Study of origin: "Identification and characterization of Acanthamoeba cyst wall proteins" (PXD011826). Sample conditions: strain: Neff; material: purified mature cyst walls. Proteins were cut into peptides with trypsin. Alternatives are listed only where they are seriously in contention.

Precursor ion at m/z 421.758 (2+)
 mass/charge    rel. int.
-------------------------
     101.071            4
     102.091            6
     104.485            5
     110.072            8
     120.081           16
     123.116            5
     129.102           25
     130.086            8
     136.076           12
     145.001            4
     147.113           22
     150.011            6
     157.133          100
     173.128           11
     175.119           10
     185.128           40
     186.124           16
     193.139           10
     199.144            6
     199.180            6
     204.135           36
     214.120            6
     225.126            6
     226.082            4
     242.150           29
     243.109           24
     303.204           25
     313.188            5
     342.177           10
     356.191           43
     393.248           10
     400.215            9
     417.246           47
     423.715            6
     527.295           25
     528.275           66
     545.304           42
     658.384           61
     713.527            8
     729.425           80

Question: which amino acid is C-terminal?
Lysine [K].

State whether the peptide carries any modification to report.
No, none to report.

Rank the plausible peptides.
  LAIQNVGK | firm

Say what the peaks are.
101.071 is imm. Q, 129.102 is y1-H2O, 130.086 is y1-NH3, 147.113 is y1, 157.133 is a2, 185.128 is b2, 186.124 is y2-H2O, 204.135 is y2, 214.120 is int NV, 242.150 is int IQ, 243.109 is int QN, 303.204 is y3, 313.188 is int AIQ, 342.177 is int QNV, 356.191 is int IQN, 400.215 is y4-NH3, 417.246 is y4, 528.275 is y5-NH3, 545.304 is y5, 658.384 is y6, 729.425 is y7

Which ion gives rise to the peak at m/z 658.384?
For m/z 658.384, the assignment is y6: the last 6 residues (IQNVGK), charge 1+.